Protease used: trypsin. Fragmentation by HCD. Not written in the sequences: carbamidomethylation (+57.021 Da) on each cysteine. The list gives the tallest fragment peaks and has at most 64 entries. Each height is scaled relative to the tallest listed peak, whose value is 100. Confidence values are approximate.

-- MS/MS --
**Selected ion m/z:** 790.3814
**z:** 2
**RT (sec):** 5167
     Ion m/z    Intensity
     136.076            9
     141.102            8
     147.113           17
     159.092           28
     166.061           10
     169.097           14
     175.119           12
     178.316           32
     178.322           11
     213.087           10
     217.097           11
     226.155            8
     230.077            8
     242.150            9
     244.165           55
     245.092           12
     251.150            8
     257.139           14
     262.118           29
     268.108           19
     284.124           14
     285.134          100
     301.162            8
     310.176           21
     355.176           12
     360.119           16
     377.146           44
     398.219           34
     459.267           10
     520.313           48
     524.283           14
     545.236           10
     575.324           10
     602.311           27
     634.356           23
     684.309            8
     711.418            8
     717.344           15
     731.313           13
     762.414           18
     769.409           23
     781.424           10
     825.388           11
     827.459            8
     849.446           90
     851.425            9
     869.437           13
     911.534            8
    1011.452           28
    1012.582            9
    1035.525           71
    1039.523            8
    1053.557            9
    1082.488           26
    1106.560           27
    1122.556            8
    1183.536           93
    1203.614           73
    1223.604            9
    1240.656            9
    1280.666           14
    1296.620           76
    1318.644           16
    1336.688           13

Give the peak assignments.
y1 +K	147.113
y2 +Y	310.176
y4 +PL	520.313
y5 +N	634.356
y6 +Q	762.414
y7 +S	849.446
y8 +W	1035.525
y9 +A	1106.560
y10 +P	1203.614
y10^2	602.311
y11 +D	1318.644
b2 +FN	262.118
b3 +D	377.146
b5 +PA	545.236
b6 +W	731.313
b2-NH3	245.092
b3-NH3	360.119
PA-CO internal	141.102
PA internal	169.097
DP internal	213.087
ND internal	230.077
DPA internal	284.124
PAW internal	355.176
PAWSQN internal	684.309
Imm-Y	136.076
Imm-W	159.092

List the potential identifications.
FNDPAWSQNPLYK
Assignment confidence: almost certain
Other candidates: none found